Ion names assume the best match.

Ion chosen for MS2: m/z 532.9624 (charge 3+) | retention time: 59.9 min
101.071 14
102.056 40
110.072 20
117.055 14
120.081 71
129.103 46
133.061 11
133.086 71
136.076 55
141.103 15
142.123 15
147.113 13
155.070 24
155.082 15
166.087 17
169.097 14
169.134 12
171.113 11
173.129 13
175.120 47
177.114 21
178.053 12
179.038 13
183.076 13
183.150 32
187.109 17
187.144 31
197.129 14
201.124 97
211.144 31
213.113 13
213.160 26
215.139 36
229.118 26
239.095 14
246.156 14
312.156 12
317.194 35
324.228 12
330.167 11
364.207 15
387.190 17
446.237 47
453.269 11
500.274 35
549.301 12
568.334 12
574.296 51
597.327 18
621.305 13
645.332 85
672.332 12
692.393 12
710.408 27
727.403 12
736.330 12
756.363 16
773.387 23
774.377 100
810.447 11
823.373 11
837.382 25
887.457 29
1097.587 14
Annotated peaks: 101.071 = imm(Q); 102.056 = imm(E); 175.120 = y1; 187.144 = a2; 197.129 = b2-H2O; 215.139 = b2; 246.156 = y2; 312.156 = b3-H2O; 317.194 = y3; 324.228 = int(PLI); 330.167 = b3; 387.190 = int(TDVA); 446.237 = y4; 453.269 = int(PLIE); 500.274 = b5; 549.301 = y10 2+; 574.296 = y5; 597.327 = b6; 645.332 = y6; 692.393 = b7-H2O; 710.408 = b7; 756.363 = y7-H2O; 774.377 = y7; 887.457 = y8; 1097.587 = y10
Sequence: LTDVAPLIEAQEAAR (99%)
PTMs: none
Formula: C69H117N19O24
Monoisotopic mass: 1595.8519 Da
Error: +8.4 ppm
Share of listed intensity explained: 45%
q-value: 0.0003
Residues whose order the peaks leave open: L1-T2, V4-A5

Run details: Digestion of the proteins employed trypsin. Acquisition: HCD on Q Exactive.